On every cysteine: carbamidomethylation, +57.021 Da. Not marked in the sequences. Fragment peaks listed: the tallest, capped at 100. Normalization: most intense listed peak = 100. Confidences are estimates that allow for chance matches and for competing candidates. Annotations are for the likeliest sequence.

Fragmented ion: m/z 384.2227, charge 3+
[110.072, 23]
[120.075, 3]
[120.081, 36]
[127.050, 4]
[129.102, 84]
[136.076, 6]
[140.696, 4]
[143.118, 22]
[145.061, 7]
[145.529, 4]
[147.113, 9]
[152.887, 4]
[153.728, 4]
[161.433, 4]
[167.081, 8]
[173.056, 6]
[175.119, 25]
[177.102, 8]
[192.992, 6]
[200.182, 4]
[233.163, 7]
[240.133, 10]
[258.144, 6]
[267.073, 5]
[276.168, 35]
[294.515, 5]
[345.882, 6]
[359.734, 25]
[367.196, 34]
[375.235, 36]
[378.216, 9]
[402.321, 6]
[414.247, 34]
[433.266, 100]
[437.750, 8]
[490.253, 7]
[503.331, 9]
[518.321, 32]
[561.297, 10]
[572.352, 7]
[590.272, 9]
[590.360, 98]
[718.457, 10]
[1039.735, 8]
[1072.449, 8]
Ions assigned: 120.081 [immonium F], 145.061 [a(2)], 173.056 [b(2)], 175.119 [y(1)], 258.144 [a(3)], 276.168 [y(2)], 345.882 [y(9)^3+], 359.734 [y(6)^2+], 375.235 [y(3)], 378.216 [prec-18^3+], 433.266 [y(7)^2+], 503.331 [y(4)], 518.321 [y(9)^2+], 561.297 [b(5)], 572.352 [y(5)-18], 590.360 [y(5)], 718.457 [y(6)]
Best candidate: DGLFKSKVTR, probability 99%
Theoretical neutral mass: 1149.6506 Da | Error: -3.8 ppm | Cleavages seen: 9 of 9 | Protein: Multivesicular body subunit 12B (MVB12B, Q9H7P6) | Protein's organism: Homo sapiens | Precursor neutral mass: 1149.646 Da

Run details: The sample was obtained from Homo sapiens. Proteins were digested with trypsin. The fragmentation method was HCD.